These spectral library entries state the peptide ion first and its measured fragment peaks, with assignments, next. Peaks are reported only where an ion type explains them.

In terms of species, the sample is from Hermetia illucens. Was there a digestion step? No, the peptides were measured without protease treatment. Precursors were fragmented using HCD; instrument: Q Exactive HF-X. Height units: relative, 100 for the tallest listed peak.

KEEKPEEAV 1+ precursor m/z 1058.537
> mz: 84.082, int: 18 [K-17 immonium]
> mz: 101.108, int: 3 [a1]
> mz: 199.108, int: 2 [int(PE-28)]
> mz: 227.103, int: 9 [int(PE)]
> mz: 258.145, int: 12 [b2]
> mz: 259.094, int: 4 [int(EE)]
> mz: 300.155, int: 2 [y3-18]
> mz: 318.167, int: 4 [y3]
> mz: 355.199, int: 3 [int(EKP)]
> mz: 356.145, int: 14 [int(PEE)]
> mz: 387.188, int: 25 [b3]
> mz: 427.183, int: 16 [int(PEEA)]
> mz: 484.242, int: 5 [int(EEKP)]
> mz: 497.274, int: 3 [b4-18]
> mz: 498.257, int: 2 [b4-17]
> mz: 515.283, int: 100 [b4]
> mz: 526.251, int: 4 [y5-18]
> mz: 544.261, int: 56 [y5]
> mz: 612.334, int: 6 [b5]
> mz: 654.345, int: 3 [y6-18]
> mz: 672.358, int: 19 [y6]
> mz: 741.380, int: 12 [b6]
> mz: 783.389, int: 3 [y7-18]
> mz: 801.399, int: 15 [y7]
> mz: 870.423, int: 26 [b7]
> mz: 913.458, int: 4 [a8]
> mz: 923.453, int: 3 [b8-18]
> mz: 930.441, int: 5 [y8]
> mz: 941.456, int: 28 [b8]
> mz: 1040.527, int: 10 [parent-18]
Match confidence: 0.99

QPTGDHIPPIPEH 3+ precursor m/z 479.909
> mz: 110.072, int: 51 [H immonium]
> mz: 156.077, int: 89 [y1]
> mz: 181.097, int: 10 [int(PT-18)]
> mz: 183.149, int: 9 [int(IP-28)]
> mz: 199.107, int: 5 [int(PT)]
> mz: 208.108, int: 4 [b2-18]
> mz: 209.093, int: 18 [b2-17]
> mz: 211.143, int: 7 [int(IP)]
> mz: 227.104, int: 8 [int(PE)]
> mz: 267.109, int: 5 [y2-18]
> mz: 285.118, int: 6 [y2]
> mz: 296.659, int: 14 [y5(2+)]
> mz: 308.198, int: 8 [int(IPP)]
> mz: 309.634, int: 19 [b6-18(2+)]
> mz: 310.140, int: 6 [b3-17]
> mz: 345.184, int: 56 [y6(2+)]
> mz: 382.172, int: 100 [y3]
> mz: 411.161, int: 8 [int(TGDH)]
> mz: 495.258, int: 9 [y4]
> mz: 534.292, int: 12 [int(PPIPE)]
> mz: 592.311, int: 16 [y5]
> mz: 618.264, int: 51 [b6-18]
> mz: 619.252, int: 36 [b6-17]
> mz: 636.283, int: 4 [b6]
> mz: 689.362, int: 44 [y6]
> mz: 731.345, int: 10 [b7-18]
> mz: 732.334, int: 32 [b7-17]
> mz: 829.379, int: 5 [b8-17]
Match confidence: 0.99

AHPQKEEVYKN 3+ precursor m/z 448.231
> mz: 101.072, int: 4 [Q immonium]
> mz: 102.056, int: 3 [E immonium]
> mz: 110.072, int: 60 [H immonium]
> mz: 115.051, int: 2 [y1-18]
> mz: 133.061, int: 20 [y1]
> mz: 136.076, int: 16 [Y immonium]
> mz: 181.109, int: 47 [a2]
> mz: 198.124, int: 9 [int(PQ-28)]
> mz: 209.104, int: 100 [b2]
> mz: 226.119, int: 28 [int(PQ)]
> mz: 235.120, int: 2 [int(HP)]
> mz: 243.146, int: 3 [y2-18]
> mz: 244.129, int: 4 [y2-17]
> mz: 261.156, int: 16 [y2]
> mz: 292.166, int: 17 [int(YK)]
> mz: 354.214, int: 7 [int(PQK)]
> mz: 358.160, int: 3 [int(EEV)]
> mz: 407.194, int: 3 [y3-17]
> mz: 424.220, int: 9 [y3]
> mz: 483.257, int: 6 [int(PQKE)]
> mz: 486.257, int: 3 [int(KEEV)]
> mz: 510.264, int: 2 [y8-18(2+)]
> mz: 523.288, int: 2 [y4]
> mz: 559.283, int: 6 [y9-17(2+)]
> mz: 567.794, int: 10 [y9(2+)]
> mz: 612.300, int: 6 [int(PQKEE)]
> mz: 652.331, int: 2 [y5]
> mz: 711.368, int: 9 [int(PQKEEV)]
> mz: 781.379, int: 3 [y6]
> mz: 892.441, int: 2 [y7-17]
> mz: 909.467, int: 6 [y7]
Match confidence: 0.99

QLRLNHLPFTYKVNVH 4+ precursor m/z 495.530
> mz: 156.077, int: 100 [y1]
> mz: 369.191, int: 18 [y3]
> mz: 373.209, int: 20 [b6-17(2+)]
> mz: 381.720, int: 27 [b6(2+)]
> mz: 468.259, int: 21 [y4]
> mz: 504.266, int: 18 [y8(2+)]
> mz: 552.795, int: 13 [y9(2+)]
> mz: 596.349, int: 23 [y5]
> mz: 608.352, int: 11 [b5-17]
> mz: 625.377, int: 39 [b5]
> mz: 745.413, int: 22 [b6-17]
> mz: 759.407, int: 31 [y6]
> mz: 762.432, int: 39 [b6]
> mz: 858.500, int: 17 [b7-17]
> mz: 875.513, int: 33 [b7]
Match confidence: 0.99